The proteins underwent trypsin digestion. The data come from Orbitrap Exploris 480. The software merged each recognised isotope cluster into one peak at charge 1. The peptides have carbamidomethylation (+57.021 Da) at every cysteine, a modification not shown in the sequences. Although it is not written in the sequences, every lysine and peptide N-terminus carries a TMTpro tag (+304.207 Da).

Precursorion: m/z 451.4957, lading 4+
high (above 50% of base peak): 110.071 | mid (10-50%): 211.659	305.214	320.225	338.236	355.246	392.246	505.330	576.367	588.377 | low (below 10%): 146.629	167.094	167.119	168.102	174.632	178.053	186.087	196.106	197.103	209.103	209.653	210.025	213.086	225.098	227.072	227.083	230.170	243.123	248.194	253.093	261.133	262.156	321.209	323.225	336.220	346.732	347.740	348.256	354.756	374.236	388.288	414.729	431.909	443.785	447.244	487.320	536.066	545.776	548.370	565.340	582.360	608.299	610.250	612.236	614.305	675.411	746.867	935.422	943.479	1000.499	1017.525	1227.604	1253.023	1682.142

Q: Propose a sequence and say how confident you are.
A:
* SLAHDDGQSHK (prob. 99%)

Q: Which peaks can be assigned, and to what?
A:
mz,ion
110.071,immonium H
186.087,internal-GQ
197.103,internal-SH-28
209.103,internal-AH
225.098,internal-SH
253.093,internal-HD
305.214,intact tag
392.246,b(1)
414.729,b(5)(2+)
447.244,p-17(4+)
487.320,b(2)-18
505.330,b(2)
545.776,y(7)(2+)
548.370,a(3)
576.367,b(3)
588.377,y(2)
608.299,b(9)(2+)
614.305,y(8)(2+)
675.411,y(3)
943.479,b(6)
1000.499,b(7)
1227.604,y(8)